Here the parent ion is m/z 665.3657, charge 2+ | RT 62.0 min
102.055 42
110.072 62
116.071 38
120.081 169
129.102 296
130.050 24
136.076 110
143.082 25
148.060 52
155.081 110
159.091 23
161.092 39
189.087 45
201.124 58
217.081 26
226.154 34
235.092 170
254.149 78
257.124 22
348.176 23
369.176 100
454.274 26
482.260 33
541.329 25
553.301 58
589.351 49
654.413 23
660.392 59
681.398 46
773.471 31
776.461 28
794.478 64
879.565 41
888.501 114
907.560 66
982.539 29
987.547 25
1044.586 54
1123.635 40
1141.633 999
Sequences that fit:
1. STPGVDLAKILSE, 99%
Modified residues: none
Molecular formula: C58H100N14O21
Theoretical neutral mass: 1328.7187 Da
Intensity explained: 65%
Bond coverage: 9 of 12
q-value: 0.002
Protein's organism: Mus musculus
Neutral mass: 1328.717 Da
Annotation: 102.055 -> imm E | 130.050 -> y1-H2O | 148.060 -> y1 | 155.081 -> internal-PG | 161.092 -> a2 | 189.087 -> b2 | 201.124 -> internal-LS | 217.081 -> y2-H2O | 235.092 -> y2 | 254.149 -> internal-PGV | 348.176 -> y3 | 369.176 -> internal-PGVD | 482.260 -> internal-PGVDL | 589.351 -> y5 | 660.392 -> y6 | 773.471 -> y7 | 888.501 -> y8 | 982.539 -> b10 | 1044.586 -> y10 | 1123.635 -> y11-H2O | 1141.633 -> y11

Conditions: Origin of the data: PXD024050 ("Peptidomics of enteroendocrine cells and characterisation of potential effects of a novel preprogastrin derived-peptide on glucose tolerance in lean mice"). Sampled organism(s): Mus musculus. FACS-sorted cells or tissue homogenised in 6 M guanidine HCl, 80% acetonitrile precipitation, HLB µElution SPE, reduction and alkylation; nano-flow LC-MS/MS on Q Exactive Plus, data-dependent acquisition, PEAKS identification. Protease digestion: not performed.